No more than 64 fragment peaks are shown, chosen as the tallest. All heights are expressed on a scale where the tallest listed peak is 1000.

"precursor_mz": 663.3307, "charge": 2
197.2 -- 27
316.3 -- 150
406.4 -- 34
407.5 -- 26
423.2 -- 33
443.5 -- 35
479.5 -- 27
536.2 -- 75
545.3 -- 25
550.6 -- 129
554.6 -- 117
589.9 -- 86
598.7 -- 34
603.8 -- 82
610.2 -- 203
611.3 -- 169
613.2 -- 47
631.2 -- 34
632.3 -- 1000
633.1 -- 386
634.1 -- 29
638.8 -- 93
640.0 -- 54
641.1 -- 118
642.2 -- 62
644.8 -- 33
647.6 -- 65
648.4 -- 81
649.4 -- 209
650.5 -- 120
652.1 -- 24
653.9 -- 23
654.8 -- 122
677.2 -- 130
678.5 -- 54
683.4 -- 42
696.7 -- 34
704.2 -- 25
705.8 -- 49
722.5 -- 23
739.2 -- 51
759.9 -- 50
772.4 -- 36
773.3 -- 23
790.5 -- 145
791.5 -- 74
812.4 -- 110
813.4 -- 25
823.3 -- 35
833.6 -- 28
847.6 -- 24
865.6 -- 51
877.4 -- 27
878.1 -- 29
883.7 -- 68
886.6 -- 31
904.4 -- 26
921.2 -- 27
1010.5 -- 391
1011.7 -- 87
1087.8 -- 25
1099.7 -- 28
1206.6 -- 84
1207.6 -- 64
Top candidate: EIAEAYLGYPVT
P(correct): 99%
Monoisotopic mass: 1324.6551 Da; Precursor mass error: -6.2 ppm; Share of listed intensity explained: 30%; Cleavages seen: 7 of 11; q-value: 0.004; Protein's organism: Homo sapiens; Cleavage: one end was not made by the enzyme
Labelled peaks: 316.3: y3; 536.2: y5; 649.4: y6; 812.4: y7; 883.7: y8; 677.2: b6; 790.5: b7; 847.6: b8; 1010.5: b9; 1206.6: b11; 772.4: b7-18; 773.3: b7-18 iso1; 791.5: b7 iso1; 813.4: y7 iso1; 1011.7: b9 iso1; 1207.6: b11 iso1

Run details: Source organism: Homo sapiens. The peptides result from digestion with trypsin. Spectra were recorded on LTQ Orbitrap Velos using CID fragmentation. MS2 resolution: low (0.5 m/z tolerance).